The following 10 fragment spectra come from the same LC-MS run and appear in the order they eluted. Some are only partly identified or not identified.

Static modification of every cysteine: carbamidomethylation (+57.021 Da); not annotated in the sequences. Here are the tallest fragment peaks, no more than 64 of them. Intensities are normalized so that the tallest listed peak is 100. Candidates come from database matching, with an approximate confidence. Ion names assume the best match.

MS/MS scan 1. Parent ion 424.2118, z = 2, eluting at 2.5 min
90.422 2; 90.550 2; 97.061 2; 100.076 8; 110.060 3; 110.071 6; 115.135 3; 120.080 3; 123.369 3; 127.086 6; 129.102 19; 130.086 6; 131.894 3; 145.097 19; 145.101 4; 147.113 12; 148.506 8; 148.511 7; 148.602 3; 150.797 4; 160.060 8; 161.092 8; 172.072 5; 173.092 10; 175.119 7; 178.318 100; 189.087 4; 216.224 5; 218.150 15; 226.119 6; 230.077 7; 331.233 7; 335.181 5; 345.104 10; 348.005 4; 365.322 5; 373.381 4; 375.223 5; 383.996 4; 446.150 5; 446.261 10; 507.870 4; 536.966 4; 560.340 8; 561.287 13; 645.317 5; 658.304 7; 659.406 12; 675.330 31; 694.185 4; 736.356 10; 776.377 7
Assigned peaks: y1 at 147.113; y2 at 218.150; y3 at 331.233; y4 at 446.261; y5 at 561.287; y6 at 675.330; y7 at 776.377; b2 at 173.092; y1-H2O at 129.102; y1-NH3 at 130.086; y6-NH3 at 658.304; a2 at 145.097; int(NDD) at 345.104; int(TNDD) at 446.150
Rank 1: ATNDDIAK [0.99]
Calculated monoisotopic mass: 846.4083 Da
Mass error: +0.9 ppm
Backbone bonds with an ion: 7 of 7
Order not shown by the fragments: none

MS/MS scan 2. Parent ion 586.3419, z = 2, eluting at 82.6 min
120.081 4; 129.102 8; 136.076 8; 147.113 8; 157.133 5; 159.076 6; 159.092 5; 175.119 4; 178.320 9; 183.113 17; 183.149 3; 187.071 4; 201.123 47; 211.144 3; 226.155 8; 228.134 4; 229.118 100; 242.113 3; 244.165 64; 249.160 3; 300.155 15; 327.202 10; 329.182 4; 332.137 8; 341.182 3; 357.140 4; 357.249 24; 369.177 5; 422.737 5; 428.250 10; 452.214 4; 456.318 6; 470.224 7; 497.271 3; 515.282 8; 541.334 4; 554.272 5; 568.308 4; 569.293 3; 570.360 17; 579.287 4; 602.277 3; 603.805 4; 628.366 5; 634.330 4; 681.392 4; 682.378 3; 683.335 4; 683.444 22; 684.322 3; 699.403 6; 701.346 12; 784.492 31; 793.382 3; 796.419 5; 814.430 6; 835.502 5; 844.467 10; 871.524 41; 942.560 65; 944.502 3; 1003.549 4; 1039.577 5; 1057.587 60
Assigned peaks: y1 at 147.113; y2 at 244.165; y3 at 357.249; y4 at 456.318; y5 at 570.360; y6 at 683.444; y7 at 784.492; y8 at 871.524; y9 at 942.560; y10 at 1057.587; b2 at 229.118; b3 at 300.155; b8 at 814.430; y1-H2O at 129.102; y2-H2O at 226.155; y10-H2O at 1039.577; b4-H2O at 369.177; b5-H2O at 470.224; b8-H2O at 796.419; a2 at 201.123; int(AS) at 159.076; int(LP-CO) at 183.149; int(DA) at 187.071; int(LP) at 211.144; int(LN) at 228.134; int(LNV) at 327.202; int(TLN) at 329.182; int(TLNV) at 428.250
Rank 1: IDASTLNVLPK via the M+1 peak [0.99]
Calculated monoisotopic mass: 1169.6656 Da
Backbone bonds with an ion: 10 of 10
Order not shown by the fragments: none

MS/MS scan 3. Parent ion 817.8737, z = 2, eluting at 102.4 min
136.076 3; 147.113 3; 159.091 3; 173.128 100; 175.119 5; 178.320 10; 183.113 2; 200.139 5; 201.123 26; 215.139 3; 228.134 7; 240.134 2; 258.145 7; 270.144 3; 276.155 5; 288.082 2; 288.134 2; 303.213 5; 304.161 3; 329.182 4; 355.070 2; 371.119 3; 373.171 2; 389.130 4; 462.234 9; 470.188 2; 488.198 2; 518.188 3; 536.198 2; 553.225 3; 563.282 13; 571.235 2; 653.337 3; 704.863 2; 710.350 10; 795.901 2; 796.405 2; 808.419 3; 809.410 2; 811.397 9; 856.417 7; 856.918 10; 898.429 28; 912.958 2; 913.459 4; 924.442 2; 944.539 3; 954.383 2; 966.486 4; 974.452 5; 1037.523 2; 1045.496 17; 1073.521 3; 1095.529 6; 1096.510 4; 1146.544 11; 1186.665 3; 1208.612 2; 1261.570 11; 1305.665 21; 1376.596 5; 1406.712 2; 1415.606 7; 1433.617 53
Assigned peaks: y1 at 147.113; y2 at 276.155; y3 at 462.234; y4 at 563.282; y5 at 710.350; y6 at 811.397; y7 at 898.429; y8 at 1045.496; y9 at 1146.544; y10 at 1261.570; y11 at 1376.596; y12 at 1433.617; b2 at 201.123; b3 at 258.145; b4 at 373.171; b5 at 488.198; y12-H2O at 1415.606; b2-H2O at 183.113; b3-H2O at 240.134; b5-H2O at 470.188; b6-H2O at 571.235; a2 at 173.128; int(GDD) at 288.082; int(TW) at 288.134; int(GDDT) at 389.130; imm W at 159.091
Rank 1: TVGDDTFSTFTWEK via the M+1 peak [0.99]
Calculated monoisotopic mass: 1632.7308 Da
Backbone bonds with an ion: 12 of 13
Order not shown by the fragments: T1-V2

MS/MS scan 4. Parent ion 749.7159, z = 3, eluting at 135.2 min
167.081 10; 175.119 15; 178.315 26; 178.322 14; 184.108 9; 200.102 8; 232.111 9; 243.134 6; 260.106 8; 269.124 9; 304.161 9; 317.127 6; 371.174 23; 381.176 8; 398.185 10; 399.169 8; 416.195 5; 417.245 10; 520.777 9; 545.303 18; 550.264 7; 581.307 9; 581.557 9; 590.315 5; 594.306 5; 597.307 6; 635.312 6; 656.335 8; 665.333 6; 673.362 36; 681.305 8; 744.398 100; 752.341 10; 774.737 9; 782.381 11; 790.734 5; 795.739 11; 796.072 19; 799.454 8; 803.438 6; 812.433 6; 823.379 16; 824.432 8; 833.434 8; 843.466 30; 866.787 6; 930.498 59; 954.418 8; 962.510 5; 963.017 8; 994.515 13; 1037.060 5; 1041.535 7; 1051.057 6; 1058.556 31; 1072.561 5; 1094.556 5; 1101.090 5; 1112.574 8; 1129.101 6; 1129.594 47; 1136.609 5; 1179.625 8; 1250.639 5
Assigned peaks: y5 at 550.264; y6 at 681.305; y7 at 752.341; y8 at 823.379; y9 at 954.418; b2 at 243.134; b7 at 799.454; b11 at 1179.625; b11++ at 590.315; b11-H2O++ at 581.307
Rank 1: IEIKDISPPADLMAAMSGQMK via the M+1 peak [0.90]
Calculated monoisotopic mass: 2245.1156 Da
Backbone bonds with an ion: 8 of 20
Order not shown by the fragments: I1-E2, I3-S7, P8-D11, S17-K21

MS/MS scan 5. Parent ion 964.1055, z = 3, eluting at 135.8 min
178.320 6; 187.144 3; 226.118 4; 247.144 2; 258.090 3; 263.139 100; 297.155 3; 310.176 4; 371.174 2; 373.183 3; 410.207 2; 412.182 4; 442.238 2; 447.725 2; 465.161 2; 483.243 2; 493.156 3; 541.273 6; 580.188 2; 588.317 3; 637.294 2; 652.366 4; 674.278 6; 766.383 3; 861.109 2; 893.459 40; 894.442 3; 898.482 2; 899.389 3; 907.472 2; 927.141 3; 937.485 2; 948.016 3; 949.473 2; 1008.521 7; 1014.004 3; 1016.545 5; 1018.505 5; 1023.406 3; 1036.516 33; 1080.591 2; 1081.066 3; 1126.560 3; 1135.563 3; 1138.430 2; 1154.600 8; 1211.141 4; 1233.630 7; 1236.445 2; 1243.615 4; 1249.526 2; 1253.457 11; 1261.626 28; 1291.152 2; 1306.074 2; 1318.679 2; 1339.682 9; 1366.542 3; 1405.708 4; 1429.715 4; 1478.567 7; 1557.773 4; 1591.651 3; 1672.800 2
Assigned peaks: y2 at 263.139; b3 at 373.183; b5 at 541.273; b7 at 766.383; b8 at 894.442; b8++ at 447.725; b9++ at 483.243; b10 at 1036.516; b12 at 1261.626; b14 at 1429.715; b15 at 1557.773; b16 at 1672.800; b10-H2O at 1018.505; b12-H2O at 1243.615; a10 at 1008.521; a12 at 1233.630; int(PQ) at 226.118; int(APQ) at 297.155; int(PAQD) at 412.182; int(DFDS) at 465.161; int(FDDD) at 493.156; int(PQPAQD) at 637.294; int(PAQDFD) at 674.278
Rank 1: ESRPAPQQAAPQPAQDFDSFDDDIPF via the M+1 peak [0.90]
Calculated monoisotopic mass: 2888.2889 Da
Backbone bonds with an ion: 11 of 25
Order not shown by the fragments: E1-R3, P4-A5, P6-Q7, P11-Q12, P13-A14, F17-I24, P25-F26

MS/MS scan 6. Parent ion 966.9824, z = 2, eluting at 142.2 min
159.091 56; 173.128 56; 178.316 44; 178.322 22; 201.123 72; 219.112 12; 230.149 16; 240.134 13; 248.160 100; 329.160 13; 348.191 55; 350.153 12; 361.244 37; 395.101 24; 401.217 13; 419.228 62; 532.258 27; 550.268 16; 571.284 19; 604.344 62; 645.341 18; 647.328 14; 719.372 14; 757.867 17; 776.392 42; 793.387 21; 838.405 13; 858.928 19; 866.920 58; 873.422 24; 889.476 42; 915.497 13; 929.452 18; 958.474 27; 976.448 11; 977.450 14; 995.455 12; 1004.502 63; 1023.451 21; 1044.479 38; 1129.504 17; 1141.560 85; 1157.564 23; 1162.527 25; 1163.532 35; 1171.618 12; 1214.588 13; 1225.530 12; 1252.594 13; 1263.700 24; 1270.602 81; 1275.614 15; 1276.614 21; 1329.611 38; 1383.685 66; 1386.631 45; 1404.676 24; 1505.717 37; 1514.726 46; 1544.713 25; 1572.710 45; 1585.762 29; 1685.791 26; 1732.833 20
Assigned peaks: y7 at 647.328; y10 at 976.448; y11 at 1162.527; y12 at 1275.614; b3 at 329.160; y13-NH3 at 1329.611; y16-H2O at 1585.762; y16-H2O++ at 793.387; imm W at 159.091; y10 M+1 at 977.450; y11 M+1 at 1163.532; y12 M+1 at 1276.614
Rank 1: AAWVTGAIWDVDGGVMAGR via the M+1 peak [0.65] or something unlisted [0.35]

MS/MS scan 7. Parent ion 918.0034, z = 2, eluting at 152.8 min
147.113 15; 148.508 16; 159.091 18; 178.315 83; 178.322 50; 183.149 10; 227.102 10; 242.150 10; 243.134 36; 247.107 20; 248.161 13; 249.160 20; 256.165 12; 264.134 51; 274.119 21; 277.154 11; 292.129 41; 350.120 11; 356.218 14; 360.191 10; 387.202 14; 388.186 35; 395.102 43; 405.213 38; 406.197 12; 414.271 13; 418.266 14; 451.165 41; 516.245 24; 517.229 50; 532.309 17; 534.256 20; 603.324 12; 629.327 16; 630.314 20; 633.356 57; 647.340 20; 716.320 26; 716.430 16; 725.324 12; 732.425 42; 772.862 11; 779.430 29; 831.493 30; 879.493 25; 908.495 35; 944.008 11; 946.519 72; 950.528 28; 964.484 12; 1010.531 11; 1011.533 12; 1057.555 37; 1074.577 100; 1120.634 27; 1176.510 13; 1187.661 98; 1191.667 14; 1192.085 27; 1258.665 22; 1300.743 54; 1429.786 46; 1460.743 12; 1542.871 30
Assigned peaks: y1 at 147.113; y2 at 248.161; y4 at 418.266; y5 at 532.309; y6 at 633.356; y7 at 732.425; y8 at 831.493; y9 at 946.519; y10 at 1074.577; y11 at 1187.661; y12 at 1300.743; y13 at 1429.786; y14 at 1542.871; b2 at 292.129; b3 at 405.213; b4 at 534.256; b5 at 647.340; y10-NH3 at 1057.555; b2-H2O at 274.119; b3-H2O at 387.202; b3-NH3 at 388.186; b4-H2O at 516.245; b4-NH3 at 517.229; b5-H2O at 629.327; b5-NH3 at 630.314; a2 at 264.134; precursor-H2O++ at 908.495; int(LQ) at 242.150; int(LE) at 243.134; int(YL-CO) at 249.160; int(YL) at 277.154; int(LEL) at 356.218; int(YLE) at 406.197
Rank 1: QYLELLQDVVTNGLTK via the M+1 peak [0.99]
Calculated monoisotopic mass: 1832.9884 Da
Backbone bonds with an ion: 13 of 15
Order not shown by the fragments: Q1-Y2, G13-L14

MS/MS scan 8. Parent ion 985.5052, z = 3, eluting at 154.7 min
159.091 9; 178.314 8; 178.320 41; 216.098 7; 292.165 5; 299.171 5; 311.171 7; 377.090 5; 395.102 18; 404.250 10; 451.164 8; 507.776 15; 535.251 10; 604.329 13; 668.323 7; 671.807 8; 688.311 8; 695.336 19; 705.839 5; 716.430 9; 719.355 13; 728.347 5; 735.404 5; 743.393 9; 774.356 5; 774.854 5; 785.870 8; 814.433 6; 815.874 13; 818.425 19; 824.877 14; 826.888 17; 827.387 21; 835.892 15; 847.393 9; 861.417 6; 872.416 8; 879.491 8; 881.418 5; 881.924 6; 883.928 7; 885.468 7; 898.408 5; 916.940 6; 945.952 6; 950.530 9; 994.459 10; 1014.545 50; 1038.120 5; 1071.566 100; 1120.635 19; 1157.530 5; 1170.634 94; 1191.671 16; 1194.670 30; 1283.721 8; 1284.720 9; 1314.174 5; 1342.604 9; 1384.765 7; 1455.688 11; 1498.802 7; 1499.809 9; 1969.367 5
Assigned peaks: y4 at 404.250; y6 at 604.329; y7 at 719.355; y8 at 818.425; y10 at 1014.545; y10++ at 507.776; y11 at 1071.566; y12 at 1170.634; y13 at 1283.721; y14 at 1384.765; y15 at 1498.802; b2 at 292.165; b4 at 535.251; b7 at 847.393; b8 at 994.459; b9 at 1157.530; b11 at 1342.604; b11++ at 671.807; b12 at 1455.688; b12++ at 728.347; b14++ at 835.892; b14-H2O++ at 826.888; b14-NH3++ at 827.387; b15-NH3++ at 883.928; int(SQ) at 216.098; int(NAL) at 299.171; y13 M+1 at 1284.720; y15 M+1 at 1499.809
Rank 1: YKQDPSQFYNALNTIVGPVVDAEGISK via the M+1 peak [0.99]
Calculated monoisotopic mass: 2952.4869 Da
Backbone bonds with an ion: 16 of 26
Order not shown by the fragments: Y1-K2, Q3-D4, P5-Q7, N10-A11, P18-V19, A22-E23, G24-K27

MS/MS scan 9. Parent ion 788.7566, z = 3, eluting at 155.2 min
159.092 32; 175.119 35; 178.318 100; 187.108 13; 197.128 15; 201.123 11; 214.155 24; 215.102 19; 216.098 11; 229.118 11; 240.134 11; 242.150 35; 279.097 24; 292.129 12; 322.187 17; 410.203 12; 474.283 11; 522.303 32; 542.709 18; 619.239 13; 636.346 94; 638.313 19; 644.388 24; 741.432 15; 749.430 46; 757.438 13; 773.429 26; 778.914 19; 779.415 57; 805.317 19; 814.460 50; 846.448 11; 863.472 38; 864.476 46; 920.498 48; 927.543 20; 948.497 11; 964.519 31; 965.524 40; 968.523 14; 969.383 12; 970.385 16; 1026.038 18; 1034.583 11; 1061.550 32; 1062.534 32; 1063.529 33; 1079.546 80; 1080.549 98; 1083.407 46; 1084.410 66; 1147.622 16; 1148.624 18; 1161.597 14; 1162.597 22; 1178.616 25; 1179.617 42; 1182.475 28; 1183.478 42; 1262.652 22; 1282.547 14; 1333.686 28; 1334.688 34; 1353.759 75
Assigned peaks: y12 at 1353.759; y13++ at 741.432; y16++ at 968.523; y17++ at 1026.038; y18++ at 1061.550; b3 at 242.150; b5-H2O at 410.203; a3 at 214.155
Rank 1: AGIADYYQKPINLDELLEGLK via the M+1 peak [0.90]
Calculated monoisotopic mass: 2362.2420 Da
Backbone bonds with an ion: 5 of 20
Order not shown by the fragments: A1-I3, Y6-Q8, P10-K21

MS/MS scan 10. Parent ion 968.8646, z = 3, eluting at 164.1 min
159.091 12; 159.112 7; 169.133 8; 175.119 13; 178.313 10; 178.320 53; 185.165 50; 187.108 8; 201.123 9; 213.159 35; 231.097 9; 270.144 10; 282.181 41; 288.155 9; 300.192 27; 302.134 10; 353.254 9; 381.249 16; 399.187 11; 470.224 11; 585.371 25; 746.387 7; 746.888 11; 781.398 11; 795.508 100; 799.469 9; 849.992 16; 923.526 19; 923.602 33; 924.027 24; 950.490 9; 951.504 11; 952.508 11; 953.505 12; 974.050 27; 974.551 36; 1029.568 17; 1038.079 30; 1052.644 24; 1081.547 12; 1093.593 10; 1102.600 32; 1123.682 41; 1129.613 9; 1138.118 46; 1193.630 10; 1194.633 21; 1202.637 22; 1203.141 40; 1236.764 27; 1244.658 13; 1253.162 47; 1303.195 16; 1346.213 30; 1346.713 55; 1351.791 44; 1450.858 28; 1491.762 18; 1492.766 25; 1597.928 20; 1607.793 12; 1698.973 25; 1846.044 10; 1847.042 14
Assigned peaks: y1 at 175.119; y5 at 585.371; y7 at 795.508; y8 at 923.602; y9 at 1052.644; y10 at 1123.682; y11 at 1236.764; y12 at 1351.791; y13 at 1450.858; y14 at 1597.928; y14++ at 799.469; y15 at 1698.973; y15++ at 849.992; y16 at 1846.044; y16++ at 923.526; y17++ at 974.050; y18++ at 1038.079; y19++ at 1102.600; y20++ at 1138.118; y21++ at 1202.637; y22++ at 1253.162; y24++ at 1346.213; b2 at 213.159; b3 at 300.192; y18-NH3++ at 1029.568; y19-H2O++ at 1093.593; y20-NH3++ at 1129.613; y21-H2O++ at 1193.630; y22-NH3++ at 1244.658; b3-H2O at 282.181; b4-H2O at 381.249; a2 at 185.165; int(SV-CO) at 159.112; int(SV) at 187.108; int(IS) at 201.123; int(TE) at 231.097; int(SVT-H2O) at 270.144; int(SVT) at 288.155; int(TEA) at 302.134; y16++ M+1 at 924.027; y17++ M+1 at 974.551; y21++ M+1 at 1203.141; y24++ M+1 at 1346.713; y16 M+1 at 1847.042
Rank 1: VISVTEAEQTFTFVDIAEKPLPSLLR via the M+1 peak [0.50] or VLSVTEAEQTFTFVDIAEKPLPSLLR via the M+1 peak [0.50]

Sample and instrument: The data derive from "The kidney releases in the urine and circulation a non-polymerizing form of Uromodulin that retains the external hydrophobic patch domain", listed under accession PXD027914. Sample conditions: organism: Homo sapiens; method: Orbitrap Fusion Lumos, trypsin digest, EThcD. The proteins underwent trypsin digestion. Fragmentation technique: HCD.